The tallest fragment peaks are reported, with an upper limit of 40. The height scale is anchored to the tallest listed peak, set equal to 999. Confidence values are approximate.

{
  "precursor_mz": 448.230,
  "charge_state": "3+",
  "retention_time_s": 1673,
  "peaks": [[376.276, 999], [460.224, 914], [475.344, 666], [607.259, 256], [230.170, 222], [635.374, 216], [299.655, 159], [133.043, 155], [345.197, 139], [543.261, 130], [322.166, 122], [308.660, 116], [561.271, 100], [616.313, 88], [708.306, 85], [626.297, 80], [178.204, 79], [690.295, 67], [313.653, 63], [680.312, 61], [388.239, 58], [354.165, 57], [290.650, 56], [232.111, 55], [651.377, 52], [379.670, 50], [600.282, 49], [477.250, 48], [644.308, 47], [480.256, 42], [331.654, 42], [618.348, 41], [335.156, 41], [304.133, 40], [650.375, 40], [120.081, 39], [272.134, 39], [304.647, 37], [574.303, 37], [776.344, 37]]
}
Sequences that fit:
  (tmt)-DDM(ox)TC(cam)VK(tmt) [0.99]
Calculated mass: 1341.6674 Da; Bonds covered: 6 of 6; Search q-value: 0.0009; Species: Mus musculus; Precursor neutral mass: 1341.668 Da
Explained peaks: 133.04 imm(C(cam)); 230.17 tag ion; 345.20 b1; 376.28 y1; 460.22 b2; 475.34 y2; 543.26 b3-CH4SO; 607.26 b3; 618.35 y3-NH3; 635.37 y3; 644.31 b4-CH4SO; 680.31 a4; 690.30 b4-H2O; 708.31 b4

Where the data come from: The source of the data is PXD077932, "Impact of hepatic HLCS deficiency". Sample origin: Mus musculus. The peptides result from digestion with trypsin. Recorded with HCD fragmentation (instrument: Orbitrap Fusion Lumos).